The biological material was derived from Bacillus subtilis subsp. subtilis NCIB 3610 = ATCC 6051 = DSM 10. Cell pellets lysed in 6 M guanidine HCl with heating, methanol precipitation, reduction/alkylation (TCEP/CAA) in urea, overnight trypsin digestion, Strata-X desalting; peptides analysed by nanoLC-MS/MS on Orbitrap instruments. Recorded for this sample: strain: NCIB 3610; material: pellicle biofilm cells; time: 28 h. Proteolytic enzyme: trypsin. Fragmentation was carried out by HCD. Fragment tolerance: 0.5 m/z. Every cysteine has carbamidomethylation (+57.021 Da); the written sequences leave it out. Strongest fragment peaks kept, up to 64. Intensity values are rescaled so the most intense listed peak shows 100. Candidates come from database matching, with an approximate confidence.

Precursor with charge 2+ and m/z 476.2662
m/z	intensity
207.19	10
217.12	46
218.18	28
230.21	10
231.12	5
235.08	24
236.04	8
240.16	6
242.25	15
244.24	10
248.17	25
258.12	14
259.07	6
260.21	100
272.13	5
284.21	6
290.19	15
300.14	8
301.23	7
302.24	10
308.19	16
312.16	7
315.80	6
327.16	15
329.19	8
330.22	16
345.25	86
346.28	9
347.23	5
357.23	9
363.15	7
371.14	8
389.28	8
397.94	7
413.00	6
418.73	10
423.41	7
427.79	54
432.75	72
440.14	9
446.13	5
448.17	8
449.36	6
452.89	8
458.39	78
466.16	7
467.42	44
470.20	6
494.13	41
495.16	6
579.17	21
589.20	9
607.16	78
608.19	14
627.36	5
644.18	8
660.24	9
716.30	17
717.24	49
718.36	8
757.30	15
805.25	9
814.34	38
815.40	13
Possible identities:
1. HGLGELPTK: 0.99
Modifications: none
Molecular formula: C42H70N12O13
Calculated mass: 950.5185 Da
Backbone bonds with an ion: 7 of 8
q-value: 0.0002
From protein: Uncharacterized glycosyltransferase YwdF (ywdF, P39614)
Protein's organism: Bacillus subtilis
Order taken from the database: G4-E5
Identified fragments: 248.17 = y2, 290.19 = b3-18, 308.19 = b3, 327.16 = y3-18, 345.25 = y3, 458.39 = y4, 466.16 = a5, 467.42 = precursor-18^2, 494.13 = b5, 495.16 = b5+i, 589.20 = b6-18, 607.16 = b6, 608.19 = b6+i, 627.36 = y6-17, 644.18 = y6, 757.30 = y7, 805.25 = b8, 814.34 = y8, 815.40 = y8+i